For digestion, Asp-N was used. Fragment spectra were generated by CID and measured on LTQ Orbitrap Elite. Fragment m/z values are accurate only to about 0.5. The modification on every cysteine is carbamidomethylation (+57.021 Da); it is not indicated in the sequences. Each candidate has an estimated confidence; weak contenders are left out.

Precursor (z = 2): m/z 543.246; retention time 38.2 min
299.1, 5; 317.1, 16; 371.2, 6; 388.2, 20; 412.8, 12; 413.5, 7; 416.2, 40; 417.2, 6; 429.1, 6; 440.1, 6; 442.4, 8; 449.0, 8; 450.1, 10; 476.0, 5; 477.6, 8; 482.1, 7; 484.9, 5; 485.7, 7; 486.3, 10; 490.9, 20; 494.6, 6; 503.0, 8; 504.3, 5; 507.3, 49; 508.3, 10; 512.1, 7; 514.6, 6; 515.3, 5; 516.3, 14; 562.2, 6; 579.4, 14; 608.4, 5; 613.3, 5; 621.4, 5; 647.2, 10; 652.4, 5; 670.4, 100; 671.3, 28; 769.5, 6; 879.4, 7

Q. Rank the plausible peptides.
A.
1. DSNVYGSRTS (prob. 99%)

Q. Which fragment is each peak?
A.
450.1  y4
507.3  y5
670.4  y6
769.5  y7
442.4  y8²⁺
317.1  b3
416.2  b4
579.4  b5
879.4  b8
490.9  b9²⁺
652.4  y6-H2O
299.1  b3-H2O
562.2  b5-NH3
388.2  a4
417.2  b4+i
508.3  y5+i
671.3  y6+i

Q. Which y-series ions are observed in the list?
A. y4, y5, y6, y7 and y8.